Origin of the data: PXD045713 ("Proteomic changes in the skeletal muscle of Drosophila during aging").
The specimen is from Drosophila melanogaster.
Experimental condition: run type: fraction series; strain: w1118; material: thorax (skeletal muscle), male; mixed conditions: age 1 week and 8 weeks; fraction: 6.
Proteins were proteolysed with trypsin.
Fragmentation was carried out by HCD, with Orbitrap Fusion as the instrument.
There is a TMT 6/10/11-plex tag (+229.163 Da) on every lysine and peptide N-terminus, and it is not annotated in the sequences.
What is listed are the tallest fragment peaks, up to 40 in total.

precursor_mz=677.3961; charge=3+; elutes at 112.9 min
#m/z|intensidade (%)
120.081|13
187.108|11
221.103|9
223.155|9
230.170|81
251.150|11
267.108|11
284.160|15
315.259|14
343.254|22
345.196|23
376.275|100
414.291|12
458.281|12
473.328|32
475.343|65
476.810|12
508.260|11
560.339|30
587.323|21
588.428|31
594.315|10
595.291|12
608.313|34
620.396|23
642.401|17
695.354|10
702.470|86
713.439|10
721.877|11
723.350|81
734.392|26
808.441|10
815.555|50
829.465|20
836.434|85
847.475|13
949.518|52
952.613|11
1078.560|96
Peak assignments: 376.275 [y1], 1078.560 [b7], 702.470 [y4], 836.434 [b5], 723.350 [b4], 230.170 [cleaved tag], 475.343 [y2], 949.518 [b6], 815.555 [y5], 608.313 [b8++], 588.428 [y3], 345.196 [b1], 476.810 [y6++], 595.291 [b3], 251.150 [internal HL], 267.108 [internal EH], 952.613 [y6], 508.260 [b2], 721.877 [b10++], 808.441 [a5], 695.354 [a4], 223.155 [internal HL-CO]
Call: DYSQLLEHLNLVK
Assignment confidence: 99%
Mods: only the fixed ones
Theoretical neutral mass: 2029.1614 Da
Measured neutral mass: 2029.166 Da
Residues the ladder does not order: none